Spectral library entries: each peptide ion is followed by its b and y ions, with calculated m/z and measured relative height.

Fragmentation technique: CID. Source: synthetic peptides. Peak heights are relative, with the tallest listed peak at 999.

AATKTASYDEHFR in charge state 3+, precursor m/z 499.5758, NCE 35
143.081 / 8 b2
175.119 / 135 y1
230.127 / 132 y3^2+
244.129 / 71 b3
294.648 / 132 y4^2+
316.174 / 33 b7^2+
322.187 / 221 y2
352.162 / 117 y5^2+
372.224 / 75 b4
397.706 / 40 b8^2+
433.693 / 136 y6^2+
455.219 / 999 b9^2+
459.246 / 234 y3
473.272 / 200 b5
477.209 / 362 y7^2+
512.728 / 99 y8^2+
544.309 / 174 b6
563.252 / 383 y9^2+
588.270 / 176 b11^2+
588.289 / 176 y4
627.299 / 213 y10^2+
631.341 / 89 b7
661.804 / 122 b12^2+
677.823 / 313 y11^2+
703.316 / 162 y5
713.341 / 142 y12^2+
794.404 / 61 b8
866.379 / 28 y6
909.431 / 146 b9
953.411 / 42 y7
1024.448 / 11 y8
1038.474 / 18 b10
1125.496 / 36 y9

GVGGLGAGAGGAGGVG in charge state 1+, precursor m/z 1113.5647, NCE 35
360.188 / 4 y5
384.224 / 1 b5
417.209 / 4 y6
441.246 / 2 b6
474.231 / 42 y7
512.283 / 8 b7
545.268 / 36 y8
569.304 / 16 b8
602.289 / 228 y9
640.341 / 67 b9
673.326 / 80 y10
697.363 / 50 b10
730.348 / 292 y11
754.384 / 66 b11
825.421 / 215 b12
843.432 / 88 y12
882.443 / 180 b13
900.453 / 96 y13
939.464 / 207 b14
957.475 / 511 y14
1038.533 / 999 b15
1056.543 / 13 y15

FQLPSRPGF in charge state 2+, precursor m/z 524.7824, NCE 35
166.086 / 86 y1
223.108 / 36 y2
276.134 / 212 b2
282.150 / 2 y5^2+
320.160 / 46 y3
365.206 / 11 b6^2+
387.219 / 22 y7^2+
389.218 / 138 b3
442.243 / 605 b8^2+
451.248 / 999 y8^2+
476.262 / 22 y4
486.271 / 38 b4
563.294 / 39 y5
573.303 / 6 b5
660.346 / 335 y6
729.404 / 41 b6
773.430 / 159 y7
826.457 / 16 b7
883.478 / 110 b8
901.489 / 37 y8

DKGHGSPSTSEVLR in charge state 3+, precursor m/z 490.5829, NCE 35
175.119 / 50 y1
194.139 / 3 y3^2+
219.608 / 23 b4^2+
244.129 / 13 b2
248.119 / 12 b5^2+
258.661 / 6 y4^2+
288.203 / 96 y2
291.635 / 146 b6^2+
301.151 / 6 b3
302.177 / 58 y5^2+
340.162 / 112 b7^2+
352.701 / 88 y6^2+
383.678 / 200 b8^2+
387.271 / 329 y3
396.217 / 1 y7^2+
434.201 / 289 b9^2+
438.210 / 141 b4
444.743 / 999 y8^2+
477.717 / 158 b10^2+
495.231 / 19 b5
516.314 / 347 y4
542.239 / 195 b11^2+
582.263 / 401 b6
585.299 / 32 y11^2+
591.773 / 82 b12^2+
603.346 / 550 y5
613.810 / 59 y12^2+
648.315 / 37 b13^2+
677.857 / 6 y13^2+
679.316 / 15 b7
704.394 / 288 y6
766.348 / 61 b8
791.426 / 113 y7
867.396 / 38 b9
888.479 / 86 y8
954.428 / 4 b10
975.511 / 3 y9
1032.532 / 10 y10
1083.470 / 6 b11

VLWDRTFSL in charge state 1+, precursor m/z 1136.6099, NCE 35
366.202 / 2 y3
399.239 / 22 b3
467.250 / 9 y4
514.266 / 34 b4
623.351 / 999 y5
670.367 / 240 b5
738.378 / 51 y6
771.415 / 68 b6
918.483 / 83 b7
924.457 / 80 y7
1005.515 / 230 b8
1037.542 / 29 y8

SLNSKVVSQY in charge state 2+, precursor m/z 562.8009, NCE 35
182.081 / 362 y1
201.123 / 118 b2
310.140 / 116 y2
315.166 / 44 b3
315.184 / 44 b6^2+
362.205 / 16 y6^2+
397.172 / 525 y3
402.198 / 45 b4
408.235 / 38 b8^2+
462.743 / 532 y8^2+
472.264 / 999 b9^2+
496.240 / 135 y4
519.285 / 107 y9^2+
530.293 / 168 b5
595.309 / 96 y5
629.362 / 128 b6
723.404 / 60 y6
728.430 / 758 b7
810.436 / 87 y7
815.462 / 130 b8
924.479 / 322 y8
943.521 / 447 b9

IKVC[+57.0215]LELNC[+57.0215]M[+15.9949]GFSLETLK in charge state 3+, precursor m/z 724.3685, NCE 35
242.186 / 56 b2
251.146 / 11 b4^2+
260.197 / 58 y2
302.189 / 8 y5^2+
341.255 / 60 b3
361.245 / 177 y3
372.210 / 10 b6^2+
419.239 / 32 y7^2+
428.752 / 31 b7^2+
485.773 / 43 b8^2+
490.287 / 193 y4
501.285 / 217 b4
521.268 / 169 y9^2+
565.788 / 252 b9^2+
601.283 / 999 y10^2+
603.371 / 260 y5
614.369 / 373 b5
639.306 / 343 b10^2+
658.305 / 539 y11^2+
667.817 / 186 b11^2+
690.403 / 925 y6
714.847 / 756 y12^2+
741.351 / 321 b12^2+
743.412 / 272 b6
779.368 / 394 y13^2+
784.867 / 142 b13^2+
835.910 / 301 y14^2+
837.472 / 293 y7
841.409 / 72 b14^2+
856.496 / 387 b7
894.493 / 937 y8
905.930 / 184 b15^2+
956.454 / 181 b16^2+
970.539 / 298 b8
1012.996 / 98 b17^2+
1029.507 / 54 y17^2+
1041.529 / 278 y9
1130.570 / 71 b9
1201.559 / 93 y10
1277.605 / 11 b10
1315.602 / 15 y11
1334.627 / 19 b11
1428.686 / 11 y12
1481.695 / 3 b12
1557.729 / 3 y13
1568.727 / 5 b13
1670.813 / 9 y14